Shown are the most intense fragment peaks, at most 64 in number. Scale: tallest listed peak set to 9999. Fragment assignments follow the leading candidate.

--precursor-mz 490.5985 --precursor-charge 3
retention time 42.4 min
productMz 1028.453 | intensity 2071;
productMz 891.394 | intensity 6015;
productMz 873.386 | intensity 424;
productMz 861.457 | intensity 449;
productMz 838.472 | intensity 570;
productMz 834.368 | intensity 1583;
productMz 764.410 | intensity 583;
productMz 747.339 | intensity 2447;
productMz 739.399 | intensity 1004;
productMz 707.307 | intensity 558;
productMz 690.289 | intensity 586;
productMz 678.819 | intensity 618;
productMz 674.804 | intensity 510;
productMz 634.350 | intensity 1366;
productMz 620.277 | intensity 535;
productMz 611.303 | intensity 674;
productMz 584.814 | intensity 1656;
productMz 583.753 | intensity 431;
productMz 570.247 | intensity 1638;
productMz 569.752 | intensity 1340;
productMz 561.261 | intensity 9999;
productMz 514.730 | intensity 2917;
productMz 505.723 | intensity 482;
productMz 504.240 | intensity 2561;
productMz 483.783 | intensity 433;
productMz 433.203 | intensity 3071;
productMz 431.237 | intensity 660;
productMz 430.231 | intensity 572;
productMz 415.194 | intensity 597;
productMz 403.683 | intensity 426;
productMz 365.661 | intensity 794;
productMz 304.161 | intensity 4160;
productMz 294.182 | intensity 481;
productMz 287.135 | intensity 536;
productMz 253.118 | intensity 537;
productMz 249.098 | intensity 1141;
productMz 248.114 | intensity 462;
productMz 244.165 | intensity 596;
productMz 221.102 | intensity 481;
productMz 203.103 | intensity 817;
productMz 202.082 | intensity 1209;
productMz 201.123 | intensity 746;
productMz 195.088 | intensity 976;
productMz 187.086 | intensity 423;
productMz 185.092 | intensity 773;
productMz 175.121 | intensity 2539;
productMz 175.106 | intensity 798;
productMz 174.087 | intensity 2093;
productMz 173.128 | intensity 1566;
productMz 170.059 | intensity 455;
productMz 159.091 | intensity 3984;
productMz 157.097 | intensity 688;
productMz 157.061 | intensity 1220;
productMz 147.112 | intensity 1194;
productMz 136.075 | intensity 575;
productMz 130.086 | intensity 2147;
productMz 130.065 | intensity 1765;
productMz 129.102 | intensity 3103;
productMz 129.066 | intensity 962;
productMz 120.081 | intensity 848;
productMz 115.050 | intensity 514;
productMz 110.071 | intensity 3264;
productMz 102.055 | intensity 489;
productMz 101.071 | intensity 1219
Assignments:
* 147.112 = y1 +K
* 294.182 = y2 +F
* 611.303 = y5 +DTT
* 739.399 = y6 +K
* 838.472 = y7 +V
* 483.783 = y8++ +K
* 584.814 = y10++ +SD
* 634.350 = y11++ +V
* 203.103 = b2 +TT
* 129.102 = y1-H2O
* 130.086 = y1-NH3
* 185.092 = b2-H2O
* 175.106 = a2
* 120.081 = imm F
Putative peptide: TTVSDKVKDTTFK, probability 0.99
Monoisotopic mass: 1468.7773 Da
Matched intensity: 18%
Bond coverage: 8 of 12
Neutral mass: 1468.774 Da
Residues the ladder does not order: S4-D5, D9-T11

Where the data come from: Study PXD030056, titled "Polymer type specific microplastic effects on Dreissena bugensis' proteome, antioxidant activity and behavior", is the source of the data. This one is from Dreissena rostriformis bugensis. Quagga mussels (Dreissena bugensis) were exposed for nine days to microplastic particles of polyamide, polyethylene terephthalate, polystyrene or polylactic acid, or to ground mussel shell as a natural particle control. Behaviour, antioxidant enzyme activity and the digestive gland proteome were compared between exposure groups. Conditions of this sample: material: digestive gland. The proteins had been digested by trypsin. Measurements were performed with Q Exactive HF-X as the instrument.